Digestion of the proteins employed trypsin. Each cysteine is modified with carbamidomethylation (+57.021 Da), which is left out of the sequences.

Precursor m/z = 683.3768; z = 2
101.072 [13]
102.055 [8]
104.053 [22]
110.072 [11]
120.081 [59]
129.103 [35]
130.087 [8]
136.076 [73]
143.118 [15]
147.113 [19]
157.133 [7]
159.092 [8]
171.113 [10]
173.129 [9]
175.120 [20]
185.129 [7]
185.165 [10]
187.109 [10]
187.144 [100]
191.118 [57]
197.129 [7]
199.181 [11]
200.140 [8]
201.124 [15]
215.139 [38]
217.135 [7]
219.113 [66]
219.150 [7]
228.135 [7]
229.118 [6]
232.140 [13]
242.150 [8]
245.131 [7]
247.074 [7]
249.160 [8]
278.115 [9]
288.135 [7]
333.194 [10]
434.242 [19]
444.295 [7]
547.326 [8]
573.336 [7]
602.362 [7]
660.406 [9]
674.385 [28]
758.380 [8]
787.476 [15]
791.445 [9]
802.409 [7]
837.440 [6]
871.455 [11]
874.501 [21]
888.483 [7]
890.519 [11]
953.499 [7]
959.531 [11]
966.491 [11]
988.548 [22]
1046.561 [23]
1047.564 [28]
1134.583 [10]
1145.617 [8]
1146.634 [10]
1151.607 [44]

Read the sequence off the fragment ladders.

The precursor m/z of 683.3768 at charge 2+ translates to a neutral mass of 1364.739 Da.

Series: y; read from: C-terminus; start: water plus a proton (19.018):
y1 175.120: +156.102 = R
y2 232.140: +57.020 = G
y4 444.295: +212.155 = possibly L/I + V
y5 573.336: +129.041 = E
y6 674.385: +101.049 = T
y7 787.476: +113.091 = L/I
y8 874.501: +87.025 = S
y9 988.548: +114.047 = N
y10 1151.607: +163.059 = Y
From the last y ion to the intact peptide (MH+): 214.14 = possibly L/I + T

Sequence with mass gaps: <214.14>YNSLTE<212.155>GR. Each L may be isoleucine.

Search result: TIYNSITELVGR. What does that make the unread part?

- TI: calculated 214.132, observed 214.14
- LV: calculated 212.152, observed 212.155
The whole peptide comes to 1364.730 Da, against 1364.739 measured.

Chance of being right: 0.90
Annotated peaks: imm. E 102.055; imm. Y 136.076; y1 175.120; a2 187.144; b2-H2O 197.129; b2 215.139; y2 232.140; y4 444.295; y5 573.336; y6 674.385; y7 787.476; y8 874.501; y9 988.548; y10 1151.607